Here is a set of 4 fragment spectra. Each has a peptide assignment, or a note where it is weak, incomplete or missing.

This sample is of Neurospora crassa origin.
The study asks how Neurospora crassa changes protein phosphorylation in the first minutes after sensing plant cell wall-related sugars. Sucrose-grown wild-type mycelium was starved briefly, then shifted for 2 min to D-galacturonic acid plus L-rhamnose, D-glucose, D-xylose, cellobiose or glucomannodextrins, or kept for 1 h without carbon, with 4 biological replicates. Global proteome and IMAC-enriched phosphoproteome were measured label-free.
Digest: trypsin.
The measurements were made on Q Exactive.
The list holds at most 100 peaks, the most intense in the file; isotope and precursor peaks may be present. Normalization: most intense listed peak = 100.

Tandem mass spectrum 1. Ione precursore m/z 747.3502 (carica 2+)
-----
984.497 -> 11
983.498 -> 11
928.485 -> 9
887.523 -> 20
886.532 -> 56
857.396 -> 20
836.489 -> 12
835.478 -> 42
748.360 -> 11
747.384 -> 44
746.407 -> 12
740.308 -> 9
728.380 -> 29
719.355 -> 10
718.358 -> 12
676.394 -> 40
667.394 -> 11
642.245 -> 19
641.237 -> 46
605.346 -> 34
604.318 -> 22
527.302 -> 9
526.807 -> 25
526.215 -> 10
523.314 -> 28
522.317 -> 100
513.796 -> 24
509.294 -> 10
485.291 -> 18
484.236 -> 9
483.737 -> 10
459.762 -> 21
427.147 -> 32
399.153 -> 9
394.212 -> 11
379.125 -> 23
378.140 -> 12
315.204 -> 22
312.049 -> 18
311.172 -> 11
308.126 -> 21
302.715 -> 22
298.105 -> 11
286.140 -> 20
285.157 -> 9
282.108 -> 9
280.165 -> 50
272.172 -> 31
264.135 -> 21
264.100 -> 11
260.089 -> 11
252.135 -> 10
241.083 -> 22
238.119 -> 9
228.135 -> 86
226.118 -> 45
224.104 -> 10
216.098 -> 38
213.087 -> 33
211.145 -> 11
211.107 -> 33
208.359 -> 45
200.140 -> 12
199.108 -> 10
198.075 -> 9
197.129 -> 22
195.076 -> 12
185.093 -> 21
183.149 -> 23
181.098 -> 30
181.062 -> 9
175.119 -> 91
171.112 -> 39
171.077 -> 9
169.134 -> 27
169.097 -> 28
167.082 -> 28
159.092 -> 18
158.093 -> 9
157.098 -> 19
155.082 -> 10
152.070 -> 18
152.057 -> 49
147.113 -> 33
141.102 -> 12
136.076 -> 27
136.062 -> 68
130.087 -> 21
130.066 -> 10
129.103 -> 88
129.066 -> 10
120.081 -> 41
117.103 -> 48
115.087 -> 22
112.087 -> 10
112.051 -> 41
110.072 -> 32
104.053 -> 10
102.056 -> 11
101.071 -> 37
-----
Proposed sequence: VQTT(+79.97)PLAT(+79.97)PHLR
Confidence: about even, 60%
Other possibilities: VQT(+79.97)TPLAT(+79.97)PHLR (less likely, 35%)
Matched peaks under the best match:
mz,ion
175.119,y1
522.317,y4
984.497,y8
228.135,b2
158.093,y1-NH3
605.346,y5-H3PO4
676.394,y6-H3PO4
886.532,y8-H3PO4
211.107,b2-NH3
311.172,b3-H2O
200.140,a2
101.071,imm. Q
110.072,imm. H
112.087,imm. R-NH3

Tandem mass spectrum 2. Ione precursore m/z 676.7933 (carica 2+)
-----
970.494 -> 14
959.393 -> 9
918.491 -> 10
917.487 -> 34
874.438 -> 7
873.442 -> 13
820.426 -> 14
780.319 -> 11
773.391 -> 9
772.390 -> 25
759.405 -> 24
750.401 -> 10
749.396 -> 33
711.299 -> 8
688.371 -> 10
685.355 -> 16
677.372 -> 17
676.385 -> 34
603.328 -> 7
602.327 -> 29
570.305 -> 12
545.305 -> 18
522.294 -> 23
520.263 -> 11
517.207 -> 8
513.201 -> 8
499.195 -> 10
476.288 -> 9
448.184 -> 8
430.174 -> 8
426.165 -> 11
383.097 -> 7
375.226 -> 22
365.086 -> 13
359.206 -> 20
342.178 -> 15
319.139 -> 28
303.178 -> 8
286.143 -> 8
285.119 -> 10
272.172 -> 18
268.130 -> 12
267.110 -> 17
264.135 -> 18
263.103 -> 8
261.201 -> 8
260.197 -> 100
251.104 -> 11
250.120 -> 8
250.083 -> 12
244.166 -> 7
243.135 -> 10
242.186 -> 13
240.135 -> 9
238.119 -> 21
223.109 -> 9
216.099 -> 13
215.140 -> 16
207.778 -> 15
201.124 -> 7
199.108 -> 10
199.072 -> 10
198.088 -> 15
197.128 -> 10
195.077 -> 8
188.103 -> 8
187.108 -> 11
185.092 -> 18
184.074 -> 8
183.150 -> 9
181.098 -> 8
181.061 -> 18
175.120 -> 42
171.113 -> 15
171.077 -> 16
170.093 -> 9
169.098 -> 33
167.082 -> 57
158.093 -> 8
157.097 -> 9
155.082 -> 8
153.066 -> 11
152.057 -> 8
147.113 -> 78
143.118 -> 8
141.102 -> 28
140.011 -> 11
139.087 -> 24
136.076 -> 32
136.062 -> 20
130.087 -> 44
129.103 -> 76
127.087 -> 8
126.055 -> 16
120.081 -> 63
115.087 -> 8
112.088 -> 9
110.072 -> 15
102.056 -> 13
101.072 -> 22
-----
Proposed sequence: QSS(+79.97)PTSYFDLK
Confidence: almost certain, 99%
Matched peaks:
mz,ion
147.113,y1
260.197,y2
375.226,y3
522.294,y4
685.355,y5
772.390,y6
873.442,y7
970.494,y8
216.099,b2
383.097,b3
129.103,y1-H2O
130.087,y1-NH3
242.186,y2-H2O
520.263,y9-H3PO4²⁺
198.088,b2-H2O
199.072,b2-NH3
285.119,b3-H3PO4
365.086,b3-H2O
101.072,a1
188.103,a2
268.130,internal PTS-H2O
286.143,internal PTS
426.165,internal YFD
513.201,internal SYFD
711.299,internal PTSYFD
120.081,imm. F
136.076,imm. Y
261.201,y2+i
773.391,y6+i
874.438,y7+i

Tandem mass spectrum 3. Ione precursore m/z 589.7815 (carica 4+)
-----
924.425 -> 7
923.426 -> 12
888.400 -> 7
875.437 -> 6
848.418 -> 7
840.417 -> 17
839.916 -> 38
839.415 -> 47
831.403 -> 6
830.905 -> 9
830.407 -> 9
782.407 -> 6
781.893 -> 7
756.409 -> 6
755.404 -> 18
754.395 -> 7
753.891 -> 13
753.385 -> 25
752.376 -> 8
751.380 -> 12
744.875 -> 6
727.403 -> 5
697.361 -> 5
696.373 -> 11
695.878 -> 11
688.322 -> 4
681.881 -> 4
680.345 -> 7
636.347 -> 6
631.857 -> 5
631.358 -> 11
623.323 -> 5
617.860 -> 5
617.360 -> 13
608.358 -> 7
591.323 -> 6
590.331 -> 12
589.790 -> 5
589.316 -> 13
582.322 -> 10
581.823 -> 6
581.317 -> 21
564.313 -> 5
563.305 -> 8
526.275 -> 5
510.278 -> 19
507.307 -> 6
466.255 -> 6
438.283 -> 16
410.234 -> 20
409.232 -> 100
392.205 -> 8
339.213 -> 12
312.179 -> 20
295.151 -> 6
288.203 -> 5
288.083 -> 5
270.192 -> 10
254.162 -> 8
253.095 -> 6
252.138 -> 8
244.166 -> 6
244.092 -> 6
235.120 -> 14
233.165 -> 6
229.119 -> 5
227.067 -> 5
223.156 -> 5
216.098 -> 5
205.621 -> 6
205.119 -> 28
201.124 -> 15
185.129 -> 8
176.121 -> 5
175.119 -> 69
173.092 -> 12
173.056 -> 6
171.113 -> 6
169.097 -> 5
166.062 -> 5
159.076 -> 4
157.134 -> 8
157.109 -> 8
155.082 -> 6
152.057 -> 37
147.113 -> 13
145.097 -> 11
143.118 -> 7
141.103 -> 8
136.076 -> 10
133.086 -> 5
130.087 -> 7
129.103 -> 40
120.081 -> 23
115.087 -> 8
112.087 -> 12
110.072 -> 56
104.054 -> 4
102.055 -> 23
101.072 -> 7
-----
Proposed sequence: RLS(+79.97)VSTEPRPGVEDGDATPHR
Confidence: highly likely, 90%
Matched peaks:
mz,ion
175.119,y1
312.179,y2
409.232,y3
205.119,y3²⁺
510.278,y4
581.317,y5
270.192,b2
680.345,b12²⁺
744.875,b13²⁺
888.400,b16²⁺
157.109,y1-H2O
295.151,y2-NH3
392.205,y3-NH3
563.305,y5-H2O
339.213,b3-H3PO4
438.283,b4-H3PO4
755.404,b7-H3PO4
631.358,b12-H3PO4²⁺
695.878,b13-H3PO4²⁺
753.385,b14-H3PO4²⁺
781.893,b15-H3PO4²⁺
839.415,b16-H3PO4²⁺
145.097,internal AT-CO
155.082,internal PG
173.056,internal DG
173.092,internal AT
201.124,internal VE-CO
229.119,internal VE
235.120,internal PH
244.092,internal GDA
254.162,internal PR
288.083,internal DGD
507.307,internal PRPGV
636.347,internal PRPGVE
102.055,imm. E
110.072,imm. H
112.087,imm. R-NH3
176.121,y1+i
205.621,y3²⁺+i
410.234,y3+i
564.313,y5-H2O+i
582.322,y5+i
631.857,b12-H3PO4²⁺+i
753.891,b14-H3PO4²⁺+i
754.395,b14-H3PO4²⁺+2i
756.409,b7-H3PO4+i
839.916,b16-H3PO4²⁺+i
840.417,b16-H3PO4²⁺+2i

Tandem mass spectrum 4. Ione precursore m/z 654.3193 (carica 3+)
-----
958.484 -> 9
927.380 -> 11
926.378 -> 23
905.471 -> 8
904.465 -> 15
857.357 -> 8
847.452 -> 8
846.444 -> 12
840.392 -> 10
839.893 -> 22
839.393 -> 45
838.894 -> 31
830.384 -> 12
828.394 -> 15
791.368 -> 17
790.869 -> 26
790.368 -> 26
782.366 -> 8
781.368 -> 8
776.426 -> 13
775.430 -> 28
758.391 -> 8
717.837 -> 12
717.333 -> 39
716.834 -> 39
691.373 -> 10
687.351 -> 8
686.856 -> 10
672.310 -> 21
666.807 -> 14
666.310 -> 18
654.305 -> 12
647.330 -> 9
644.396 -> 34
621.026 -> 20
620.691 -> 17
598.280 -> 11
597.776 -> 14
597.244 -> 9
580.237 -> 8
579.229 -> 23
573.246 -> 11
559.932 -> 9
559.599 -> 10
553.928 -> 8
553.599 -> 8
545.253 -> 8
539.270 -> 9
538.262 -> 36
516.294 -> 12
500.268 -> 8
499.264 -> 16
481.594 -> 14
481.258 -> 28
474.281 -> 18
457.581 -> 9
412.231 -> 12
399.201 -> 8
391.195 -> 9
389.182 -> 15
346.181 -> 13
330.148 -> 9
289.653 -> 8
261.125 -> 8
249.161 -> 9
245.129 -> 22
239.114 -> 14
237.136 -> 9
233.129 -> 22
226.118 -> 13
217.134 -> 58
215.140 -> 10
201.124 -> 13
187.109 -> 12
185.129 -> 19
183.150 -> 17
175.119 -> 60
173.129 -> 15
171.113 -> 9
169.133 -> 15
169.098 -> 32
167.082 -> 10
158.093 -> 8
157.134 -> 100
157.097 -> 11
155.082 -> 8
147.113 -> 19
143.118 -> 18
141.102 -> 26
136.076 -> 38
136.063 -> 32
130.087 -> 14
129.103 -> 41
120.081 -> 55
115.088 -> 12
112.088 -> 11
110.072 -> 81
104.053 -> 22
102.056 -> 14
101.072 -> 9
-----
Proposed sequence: RSS(+79.97)VSPYSLEMGLGNRK
Confidence: less likely, 35%
Other possibilities: RS(+79.97)SVSPYSLEMGLGNRK (less likely, 30%); RSSVS(+79.97)PYSLEMGLGNRK (less likely, 20%)
Matched peaks under the best match:
mz,ion
147.113,y1
474.281,y4
644.396,y6
775.430,y7
904.465,y8
597.244,b5
857.357,b7
129.103,y1-H2O
130.087,y1-NH3
758.391,y7-NH3
412.231,b4-H3PO4
499.264,b5-H3PO4
579.229,b5-H2O
926.378,b8-H2O
102.056,imm. E
104.053,imm. M
112.088,imm. R-NH3
136.076,imm. Y
500.268,b5-H3PO4+i
580.237,b5-H2O+i
905.471,y8+i
927.380,b8-H2O+i